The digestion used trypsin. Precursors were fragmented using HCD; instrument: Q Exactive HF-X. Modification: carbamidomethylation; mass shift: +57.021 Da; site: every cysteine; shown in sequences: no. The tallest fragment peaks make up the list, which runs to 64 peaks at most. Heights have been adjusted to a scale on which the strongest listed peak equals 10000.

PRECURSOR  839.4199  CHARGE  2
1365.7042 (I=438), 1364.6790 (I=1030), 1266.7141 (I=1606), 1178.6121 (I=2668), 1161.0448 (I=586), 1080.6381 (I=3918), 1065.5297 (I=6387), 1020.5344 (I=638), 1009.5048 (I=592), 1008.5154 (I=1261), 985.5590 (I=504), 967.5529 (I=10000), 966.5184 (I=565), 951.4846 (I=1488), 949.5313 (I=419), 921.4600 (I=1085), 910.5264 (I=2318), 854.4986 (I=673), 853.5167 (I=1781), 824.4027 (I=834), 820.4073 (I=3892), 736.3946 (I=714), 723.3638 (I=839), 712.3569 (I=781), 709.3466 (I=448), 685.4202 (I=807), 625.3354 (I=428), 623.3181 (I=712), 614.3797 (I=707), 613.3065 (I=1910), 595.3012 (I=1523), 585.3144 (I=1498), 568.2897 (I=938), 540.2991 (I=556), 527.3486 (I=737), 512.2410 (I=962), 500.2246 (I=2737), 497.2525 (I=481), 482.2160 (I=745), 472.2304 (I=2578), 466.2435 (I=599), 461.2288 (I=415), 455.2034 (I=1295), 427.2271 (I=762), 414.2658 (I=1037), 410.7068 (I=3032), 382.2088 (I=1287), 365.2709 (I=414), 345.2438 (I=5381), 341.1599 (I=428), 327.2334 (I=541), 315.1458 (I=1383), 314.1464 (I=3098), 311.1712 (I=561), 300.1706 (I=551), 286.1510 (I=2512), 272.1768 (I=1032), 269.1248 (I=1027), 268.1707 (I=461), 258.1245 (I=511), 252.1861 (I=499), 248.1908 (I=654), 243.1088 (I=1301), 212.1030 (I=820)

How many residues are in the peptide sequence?
18 residues long.

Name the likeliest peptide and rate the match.
GGAGAWLGGPAASLS(+79.97)PPK(+4.03)
Match confidence: 99%
Other possibilities: none

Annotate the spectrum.
212.1030 [GGP internal], 243.1088 [b4], 248.1908 [y2], 258.1245 [AW internal], 272.1768 [WL-CO internal], 286.1510 [a5], 300.1706 [WL internal], 314.1464 [b5], 315.1458 [GAW internal], 327.2334 [y3-H2O], 345.2438 [y3], 414.2658 [y4-H3PO4], 472.2304 [a6], 482.2160 [b6-H2O], 500.2246 [b6], 512.2410 [y4], 527.3486 [y5-H3PO4], 585.3144 [a7], 595.3012 [b7-H2O], 613.3065 [b7], 614.3797 [y6-H3PO4], 685.4202 [y7-H3PO4], 709.3466 [b9-H2O], 712.3569 [y6], 824.4027 [b10], 853.5167 [y9-H3PO4], 910.5264 [y10-H3PO4], 951.4846 [y9], 967.5529 [y11-H3PO4], 1008.5154 [y10], 1065.5297 [y11], 1080.6381 [y12-H3PO4], 1178.6121 [y12], 1266.7141 [y13-H3PO4], 1364.6790 [y13]

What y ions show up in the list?
y2, y3, y4, y6, y9, y10, y11, y12 and y13.

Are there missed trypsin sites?
No, none.